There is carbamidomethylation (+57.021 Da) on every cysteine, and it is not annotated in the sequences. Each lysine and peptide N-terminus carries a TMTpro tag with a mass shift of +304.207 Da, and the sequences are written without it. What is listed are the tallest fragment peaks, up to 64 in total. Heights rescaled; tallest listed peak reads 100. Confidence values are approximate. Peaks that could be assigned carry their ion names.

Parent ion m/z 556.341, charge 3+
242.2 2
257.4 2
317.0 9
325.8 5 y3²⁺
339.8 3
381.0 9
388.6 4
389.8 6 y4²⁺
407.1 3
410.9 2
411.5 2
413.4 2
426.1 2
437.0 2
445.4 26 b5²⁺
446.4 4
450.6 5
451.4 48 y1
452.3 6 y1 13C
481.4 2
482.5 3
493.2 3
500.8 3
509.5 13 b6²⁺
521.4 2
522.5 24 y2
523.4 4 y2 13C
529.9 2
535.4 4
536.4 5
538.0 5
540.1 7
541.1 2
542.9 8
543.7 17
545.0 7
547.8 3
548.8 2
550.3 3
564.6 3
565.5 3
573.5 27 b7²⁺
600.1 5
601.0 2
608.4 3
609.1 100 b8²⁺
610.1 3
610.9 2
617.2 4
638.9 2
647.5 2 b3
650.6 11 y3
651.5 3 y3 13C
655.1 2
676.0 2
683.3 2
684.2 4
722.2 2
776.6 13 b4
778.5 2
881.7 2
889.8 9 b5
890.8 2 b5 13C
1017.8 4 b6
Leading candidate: LTQELQQAK (99%)
PTMs: only the fixed ones | Formula: C61[13C]14H129N15[15N]4O22 | Explained intensity: 64% | Bonds covered: 6 of 8 | Protein: Centromere protein F (CENPF, P49454) | Protein positions: 421-429 | Precursor neutral mass: 1666.001 Da | Order not shown by the fragments: L1-Q3

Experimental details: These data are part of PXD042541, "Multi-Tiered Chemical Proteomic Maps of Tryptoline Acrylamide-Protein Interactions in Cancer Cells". The sample is from Homo sapiens. The sample: strain: Ramos; material: cells. Digestion of the proteins employed trypsin. Dissociation method: CID. The fragment scans are low resolution (about ±0.5 m/z).